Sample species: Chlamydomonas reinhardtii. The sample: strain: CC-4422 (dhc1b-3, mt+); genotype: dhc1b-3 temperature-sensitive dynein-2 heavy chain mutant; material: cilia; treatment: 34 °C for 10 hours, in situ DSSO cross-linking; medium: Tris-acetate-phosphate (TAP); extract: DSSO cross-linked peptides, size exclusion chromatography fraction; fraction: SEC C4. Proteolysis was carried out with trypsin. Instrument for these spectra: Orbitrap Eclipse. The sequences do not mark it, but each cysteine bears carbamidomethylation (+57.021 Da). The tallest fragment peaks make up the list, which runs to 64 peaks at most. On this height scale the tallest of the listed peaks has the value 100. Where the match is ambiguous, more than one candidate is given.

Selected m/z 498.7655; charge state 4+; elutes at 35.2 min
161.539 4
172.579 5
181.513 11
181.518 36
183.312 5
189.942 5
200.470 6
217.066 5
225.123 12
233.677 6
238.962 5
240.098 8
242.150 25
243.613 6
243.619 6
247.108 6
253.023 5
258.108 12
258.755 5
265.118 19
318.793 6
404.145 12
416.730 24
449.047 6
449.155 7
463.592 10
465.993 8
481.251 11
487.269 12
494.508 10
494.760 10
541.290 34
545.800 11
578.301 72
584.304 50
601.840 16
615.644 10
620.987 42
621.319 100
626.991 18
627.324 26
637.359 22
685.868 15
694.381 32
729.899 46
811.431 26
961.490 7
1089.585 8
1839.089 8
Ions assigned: 416.730 y7(2+); 961.490 y8; 481.251 y8(2+); 1089.585 y9; 601.840 y10(2+); 637.359 y11(2+); 694.381 y12(2+); 729.899 y13(2+); 811.431 y14(2+); 541.290 y14(3+); 584.304 y15(3+); 626.991 y16(3+); 242.150 b2; 685.868 y12-NH3(2+); 225.123 b2-NH3; 494.508 prec-NH3(4+); 240.098 int. QE-H2O; 258.108 int. QE; 494.760 prec-NH3(4+)+i; 627.324 y16(3+)+i
Top candidate: IQEYANAIKELREESAK [firm, 99%]
Modifications: none | Theoretical neutral mass: 1991.0324 Da | Precursor error: +0.3 ppm | Explained intensity: 48% | Backbone bonds with an ion: 10 of 16 | Residues whose order the peaks leave open: L11-K17